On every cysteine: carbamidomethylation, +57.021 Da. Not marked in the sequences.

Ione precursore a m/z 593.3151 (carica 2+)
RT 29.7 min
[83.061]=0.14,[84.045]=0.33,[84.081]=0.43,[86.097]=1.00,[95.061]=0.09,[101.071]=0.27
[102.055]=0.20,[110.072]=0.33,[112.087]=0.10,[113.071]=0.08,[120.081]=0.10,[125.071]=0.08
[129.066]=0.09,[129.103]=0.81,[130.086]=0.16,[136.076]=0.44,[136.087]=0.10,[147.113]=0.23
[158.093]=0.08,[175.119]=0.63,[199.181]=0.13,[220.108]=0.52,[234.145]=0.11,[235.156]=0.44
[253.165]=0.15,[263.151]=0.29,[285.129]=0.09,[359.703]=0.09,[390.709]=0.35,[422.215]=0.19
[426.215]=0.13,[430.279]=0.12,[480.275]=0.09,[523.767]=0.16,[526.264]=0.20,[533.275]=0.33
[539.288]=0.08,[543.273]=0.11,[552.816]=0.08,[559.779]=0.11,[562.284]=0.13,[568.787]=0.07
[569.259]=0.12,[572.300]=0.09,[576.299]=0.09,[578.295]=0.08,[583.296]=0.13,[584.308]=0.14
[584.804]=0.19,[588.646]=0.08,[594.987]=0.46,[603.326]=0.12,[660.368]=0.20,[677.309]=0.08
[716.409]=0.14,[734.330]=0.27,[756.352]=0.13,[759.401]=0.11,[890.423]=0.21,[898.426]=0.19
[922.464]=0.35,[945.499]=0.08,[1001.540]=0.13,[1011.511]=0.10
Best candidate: [Delta:H(2)C(2)]-LRDDTEAAIR
Probability: 65%
Close rivals: none
Fragment ions: 86.097 imm(L/I), 175.119 y1, 84.045 imm(E-18), 890.423 y8, 526.264 b4, 660.368 y6, 102.055 imm(E), 584.804 precursor-17^2+, 898.426 b8, 523.767 y9^2+, 584.308 precursor-18^2+, 756.352 b6, 430.279 y4, 112.087 imm(R-17), 1011.511 b9, 158.093 y1-17

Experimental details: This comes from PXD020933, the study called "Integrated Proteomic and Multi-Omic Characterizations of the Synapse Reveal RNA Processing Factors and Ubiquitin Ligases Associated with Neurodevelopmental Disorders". The study's record names Homo sapiens and Mus musculus. PSD fractionation (sucrose/Triton/deoxycholate) or antibody immunoprecipitation from cortex lysate; SDS-PAGE, gel slices trypsin-digested, peptides extracted, stage-tip desalting; nanoLC (EASY-nLC1200) on Q Exactive Plus Orbitrap. The sample: strain: hiPSC-derived induced neurons; material: induced neurons; time: 3 weeks; extract: postsynaptic density fraction. The digest was prepared with trypsin. MS/MS fragmentation: HCD.